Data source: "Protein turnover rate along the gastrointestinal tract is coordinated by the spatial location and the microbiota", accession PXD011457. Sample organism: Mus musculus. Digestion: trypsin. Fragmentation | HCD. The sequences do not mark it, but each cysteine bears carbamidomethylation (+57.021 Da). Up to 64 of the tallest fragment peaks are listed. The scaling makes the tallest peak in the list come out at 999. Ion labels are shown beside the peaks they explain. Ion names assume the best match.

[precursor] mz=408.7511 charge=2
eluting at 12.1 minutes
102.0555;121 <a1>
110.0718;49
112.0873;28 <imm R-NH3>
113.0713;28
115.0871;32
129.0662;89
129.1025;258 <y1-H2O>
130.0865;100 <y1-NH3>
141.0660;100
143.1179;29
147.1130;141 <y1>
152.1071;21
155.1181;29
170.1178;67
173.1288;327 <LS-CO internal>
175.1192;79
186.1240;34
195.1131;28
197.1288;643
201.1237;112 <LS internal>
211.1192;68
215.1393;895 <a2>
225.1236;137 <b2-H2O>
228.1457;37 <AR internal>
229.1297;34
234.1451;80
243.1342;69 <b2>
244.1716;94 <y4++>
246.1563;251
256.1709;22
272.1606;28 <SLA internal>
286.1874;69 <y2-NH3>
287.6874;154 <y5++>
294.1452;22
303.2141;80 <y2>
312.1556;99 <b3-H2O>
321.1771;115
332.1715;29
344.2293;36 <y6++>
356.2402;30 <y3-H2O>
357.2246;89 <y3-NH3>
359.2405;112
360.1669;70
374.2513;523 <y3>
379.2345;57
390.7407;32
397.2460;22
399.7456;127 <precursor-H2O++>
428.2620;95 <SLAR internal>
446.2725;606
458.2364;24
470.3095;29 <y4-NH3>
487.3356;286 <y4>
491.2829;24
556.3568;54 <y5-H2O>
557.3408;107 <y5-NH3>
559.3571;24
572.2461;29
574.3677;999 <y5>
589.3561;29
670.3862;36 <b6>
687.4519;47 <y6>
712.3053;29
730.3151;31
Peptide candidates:
- ELSLARK (confidence 0.99)
PTMs: none; Molecular formula: C35H65N11O11; Precursor mass error: +1.4 ppm; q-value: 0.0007; Source protein: NADH dehydrogenase [ubiquinone] 1 alpha subcomplex subunit 5 (Ndufa5, Q9CPP6); Position in protein: 87-93; Protein's organism: Mus musculus; Neutral mass: 815.488 Da; Order not shown by the fragments: none